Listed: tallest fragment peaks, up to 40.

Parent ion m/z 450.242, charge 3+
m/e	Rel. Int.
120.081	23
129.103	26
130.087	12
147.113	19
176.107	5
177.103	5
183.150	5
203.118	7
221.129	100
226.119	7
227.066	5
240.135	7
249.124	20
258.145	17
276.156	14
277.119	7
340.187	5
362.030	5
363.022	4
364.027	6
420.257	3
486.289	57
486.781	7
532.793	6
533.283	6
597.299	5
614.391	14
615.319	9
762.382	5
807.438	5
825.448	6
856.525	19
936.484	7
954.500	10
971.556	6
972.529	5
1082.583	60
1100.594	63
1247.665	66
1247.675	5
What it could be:
#1 TFEDNKKPIEK	secure
Chemical formula: C60H97N15O20
Cleavages seen: 8 of 10
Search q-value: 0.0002
Stretches of unproven order: N5-K6, P8-I9
Identified fragments:
| m/z | ion |
|---|---|
| 221.129 | a2 |
| 1247.665 | y10 |
| 1100.594 | y9 |
| 1082.583 | y9-H2O |
| 486.289 | y4 |
| 129.103 | y1-H2O |
| 120.081 | imm. F |
| 249.124 | b2 |
| 856.525 | y7 |
| 147.113 | y1 |
| 258.145 | y2-H2O |
| 276.156 | y2 |
| 614.391 | y5 |
| 130.087 | y1-NH3 |
| 277.119 | internal FE |
| 971.556 | y8 |
| 340.187 | internal PIE |
| 420.257 | y7-NH3^2+ |

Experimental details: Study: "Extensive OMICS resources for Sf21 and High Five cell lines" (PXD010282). Species listed for the study: Spodoptera frugiperda and Trichoplusia ni. Experimental condition: strain: High Five; material: cells; extract: tryptic peptides, high pH reversed-phase prefractionated; method: MaxQuant Andromeda peak list, HCD FTMS. Digestion protease: trypsin. The software merged each recognised isotope cluster into one peak at charge 1.